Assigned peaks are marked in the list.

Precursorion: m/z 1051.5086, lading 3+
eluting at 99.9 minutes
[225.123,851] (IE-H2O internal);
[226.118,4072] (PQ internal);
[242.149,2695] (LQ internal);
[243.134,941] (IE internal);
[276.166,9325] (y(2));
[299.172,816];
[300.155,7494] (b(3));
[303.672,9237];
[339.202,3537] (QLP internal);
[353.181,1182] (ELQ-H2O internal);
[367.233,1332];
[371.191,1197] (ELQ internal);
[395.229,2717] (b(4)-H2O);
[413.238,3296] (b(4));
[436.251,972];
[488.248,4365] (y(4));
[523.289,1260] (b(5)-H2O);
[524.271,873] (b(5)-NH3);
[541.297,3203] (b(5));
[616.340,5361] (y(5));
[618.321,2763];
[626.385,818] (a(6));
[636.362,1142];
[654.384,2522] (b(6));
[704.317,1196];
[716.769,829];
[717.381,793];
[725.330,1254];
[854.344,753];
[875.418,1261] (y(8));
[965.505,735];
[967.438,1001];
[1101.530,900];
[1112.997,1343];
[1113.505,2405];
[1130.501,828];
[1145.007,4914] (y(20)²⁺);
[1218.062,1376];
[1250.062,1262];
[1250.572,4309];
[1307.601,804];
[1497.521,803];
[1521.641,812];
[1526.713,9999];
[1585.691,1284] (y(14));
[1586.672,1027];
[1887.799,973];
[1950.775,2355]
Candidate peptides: {"GIELQLPLPQISYDTAM[+15.9949]NNYGSDKPDTR": 0.90}
Chemical formula: C136H214N36O48S; Explained intensity: 55%; Cleavages seen: 10 of 27; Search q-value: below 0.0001; Protein match: Aspartate--tRNA ligase 2 (aspS2, Q8DRV9); Neutral mass: 3151.504 Da; Stretches of unproven order: G1-E3, P7-L8, P9-D14, T15-Y20, G21-D23, P25-D26, T27-R28

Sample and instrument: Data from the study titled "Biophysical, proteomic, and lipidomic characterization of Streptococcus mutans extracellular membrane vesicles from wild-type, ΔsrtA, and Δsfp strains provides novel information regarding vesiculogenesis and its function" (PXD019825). Sample from Streptococcus mutans serotype C. The sample: material: cytoplasmic membrane; medium: Terleckyj defined medium; genotype: wild type. The enzyme used for digestion was trypsin. The mass spectrometer was Q Exactive HF.